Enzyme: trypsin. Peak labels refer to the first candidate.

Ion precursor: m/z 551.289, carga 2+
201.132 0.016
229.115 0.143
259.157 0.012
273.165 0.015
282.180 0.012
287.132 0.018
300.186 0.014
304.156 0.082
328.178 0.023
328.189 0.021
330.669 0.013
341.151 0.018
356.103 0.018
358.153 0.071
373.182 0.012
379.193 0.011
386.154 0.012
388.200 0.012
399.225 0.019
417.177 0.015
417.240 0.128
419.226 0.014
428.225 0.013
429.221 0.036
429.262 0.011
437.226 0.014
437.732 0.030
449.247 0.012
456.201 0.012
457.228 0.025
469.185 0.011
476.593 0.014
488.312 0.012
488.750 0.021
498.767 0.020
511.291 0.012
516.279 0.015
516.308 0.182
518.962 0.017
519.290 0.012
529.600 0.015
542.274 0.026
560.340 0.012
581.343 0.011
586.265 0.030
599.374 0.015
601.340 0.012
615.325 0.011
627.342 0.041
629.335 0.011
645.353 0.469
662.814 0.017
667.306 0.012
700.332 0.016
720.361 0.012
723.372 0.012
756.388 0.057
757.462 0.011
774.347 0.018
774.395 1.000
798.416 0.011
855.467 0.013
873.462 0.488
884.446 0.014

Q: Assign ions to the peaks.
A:
y6: 774.395
y7: 873.462
y5: 645.353
y4: 516.308
b2: 229.115
y3: 417.240
y2: 304.156
y6-H2O: 756.388
y5-H2O: 627.342
b5: 586.265
precursor-H2O 2+: 542.274
b4: 457.228
b3: 328.189
y3-H2O: 399.225
y2-NH3: 287.132
a3: 300.186
y7 2+: 437.226
y7-H2O 2+: 428.225
y7-H2O: 855.467
y6-NH3 2+: 379.193
b7: 798.416

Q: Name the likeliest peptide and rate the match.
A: DLVEEVIER
Reliability: 0.99

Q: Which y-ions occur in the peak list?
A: y2, y3, y4, y5, y6 and y7.

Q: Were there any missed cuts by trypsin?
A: None.